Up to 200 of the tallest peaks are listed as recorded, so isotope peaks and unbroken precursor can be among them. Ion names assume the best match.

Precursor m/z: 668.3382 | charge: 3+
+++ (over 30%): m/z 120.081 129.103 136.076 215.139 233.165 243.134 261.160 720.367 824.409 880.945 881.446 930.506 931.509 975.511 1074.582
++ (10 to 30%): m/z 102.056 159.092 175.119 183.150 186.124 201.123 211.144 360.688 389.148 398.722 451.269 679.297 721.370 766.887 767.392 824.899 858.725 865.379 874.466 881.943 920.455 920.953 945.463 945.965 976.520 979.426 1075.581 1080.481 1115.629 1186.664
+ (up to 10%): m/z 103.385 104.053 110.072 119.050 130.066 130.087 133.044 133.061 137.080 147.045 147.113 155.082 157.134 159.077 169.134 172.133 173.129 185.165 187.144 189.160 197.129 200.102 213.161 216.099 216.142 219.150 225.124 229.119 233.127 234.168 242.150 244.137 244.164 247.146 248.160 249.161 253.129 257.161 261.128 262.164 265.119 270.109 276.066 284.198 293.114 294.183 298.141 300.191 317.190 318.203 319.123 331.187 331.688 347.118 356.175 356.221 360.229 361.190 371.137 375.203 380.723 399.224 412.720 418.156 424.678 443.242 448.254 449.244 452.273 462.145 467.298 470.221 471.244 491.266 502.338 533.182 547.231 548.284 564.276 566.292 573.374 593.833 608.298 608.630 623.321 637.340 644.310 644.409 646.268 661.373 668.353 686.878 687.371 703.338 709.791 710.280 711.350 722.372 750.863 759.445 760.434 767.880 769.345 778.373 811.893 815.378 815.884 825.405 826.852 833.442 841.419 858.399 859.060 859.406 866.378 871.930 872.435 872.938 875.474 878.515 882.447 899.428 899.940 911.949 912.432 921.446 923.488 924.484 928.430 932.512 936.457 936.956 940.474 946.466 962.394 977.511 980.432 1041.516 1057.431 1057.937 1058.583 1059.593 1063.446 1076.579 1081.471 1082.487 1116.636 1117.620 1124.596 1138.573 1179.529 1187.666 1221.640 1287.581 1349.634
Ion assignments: y1 (175.119); y3 (451.269); y4 (566.292); y5 (623.321); y6 (720.367); y6++ (360.688); y7 (833.442); y8 (930.506); y9 (1058.583); y10 (1115.629); y11 (1186.664); y11++ (593.833); y12++ (686.878); y13++ (766.887); y14++ (824.409); y15++ (880.945); y16++ (945.463); b2 (243.134); b3 (356.221); b4 (471.244); y4-H2O (548.284); y6-NH3 (703.338); y15-H2O++ (871.930); y16-H2O++ (936.457); b2-H2O (225.124); b14-H2O++ (767.880); b15-NH3++ (824.899); a2 (215.139); int. PG (155.082); int. PI-CO (183.150); int. GK (186.124); int. LD-CO (201.123); int. PI (211.144); int. LD (229.119); int. AGK (257.161); int. PGD (270.109); int. DC(cam) (276.066); int. C(cam)W-CO (319.123); int. C(cam)W (347.118); int. LDC(cam) (389.148); int. C(cam)WA (418.156); int. WAGK (443.242); int. DC(cam)W (462.145); int. DC(cam)WA (533.182); imm E (102.056); imm C(cam) (133.044); imm Y (136.076); imm W (159.092); imm Y 13C (137.080); a2 13C (216.142); b2 13C (244.137); y6++ 13C (361.190); y3 13C (452.273); y6 13C (721.370); y6 13C2 (722.372); y13++ 13C (767.392); b15-NH3++ 13C (825.405); y15-H2O++ 13C (872.435); y15-H2O++ 13C2 (872.938); y15++ 13C (881.446); y15++ 13C2 (881.943); y15++ 13C3 (882.447); y8 13C (931.509); y8 13C2 (932.512); y16-H2O++ 13C (936.956); y16++ 13C (945.965); y16++ 13C2 (946.466); y9 13C (1059.593); y10 13C (1116.636); y11 13C (1187.666)
Sequence: LELDC(cam)WAGKPIPGDLYR
Probability correct: 0.99
Chemical formula: C91H139N23O26S
Backbone bonds with an ion: 15 of 16

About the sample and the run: The protease used was trypsin. Peptides were fragmented with HCD and the spectra were recorded on Q Exactive.